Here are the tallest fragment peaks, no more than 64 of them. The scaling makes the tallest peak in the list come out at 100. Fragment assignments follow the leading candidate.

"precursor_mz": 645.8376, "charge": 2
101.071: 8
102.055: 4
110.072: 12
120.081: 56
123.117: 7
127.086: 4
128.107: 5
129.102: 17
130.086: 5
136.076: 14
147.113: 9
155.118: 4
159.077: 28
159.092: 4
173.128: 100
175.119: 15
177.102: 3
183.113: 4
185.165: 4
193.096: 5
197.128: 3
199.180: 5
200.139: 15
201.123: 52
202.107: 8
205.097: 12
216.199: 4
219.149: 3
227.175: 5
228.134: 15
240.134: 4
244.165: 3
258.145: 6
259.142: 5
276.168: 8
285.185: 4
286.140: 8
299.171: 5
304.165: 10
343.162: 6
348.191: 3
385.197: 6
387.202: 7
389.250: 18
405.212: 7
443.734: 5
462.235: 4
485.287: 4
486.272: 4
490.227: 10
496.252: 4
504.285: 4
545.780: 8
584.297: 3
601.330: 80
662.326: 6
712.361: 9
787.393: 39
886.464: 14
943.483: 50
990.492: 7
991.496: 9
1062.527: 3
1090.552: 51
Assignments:
y1+ +R: 175.119
y2+ +T: 276.168
y3+ +L: 389.250
y5+ +PD: 601.330
y7+ +VE(+57.02): 886.464
y7++: 443.734
y8+ +G: 943.483
y9+ +F: 1090.552
y9++: 545.780
b2+ +TV: 201.123
b3+ +F: 348.191
b4+ +G: 405.212
b5+ +V: 504.285
b7+ +E(+57.02)P: 787.393
y2-NH3+: 259.142
y5-NH3+: 584.297
y6-H2O++: 385.197
b2-H2O+: 183.113
b4-H2O+: 387.202
b5-H2O+: 486.272
a2+: 173.128
internal FG-CO: 177.102
internal FG: 205.097
internal VE(+57.02)-CO: 258.145
internal VE(+57.02): 286.140
internal VFG: 304.165
internal GVE(+57.02): 343.162
internal FGVE(+57.02): 490.227
immonium F: 120.081
Peptide call: TVFGVE(+57.02)PDLTR
P(correct): 75%
Runners-up: none close
Measured neutral mass: 1289.661 Da

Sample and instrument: Sample species: Mus musculus. Sample conditions: strain: C57BL/6; material: jejunum enterocytes. Cleavage enzyme: trypsin. Fragmentation by HCD.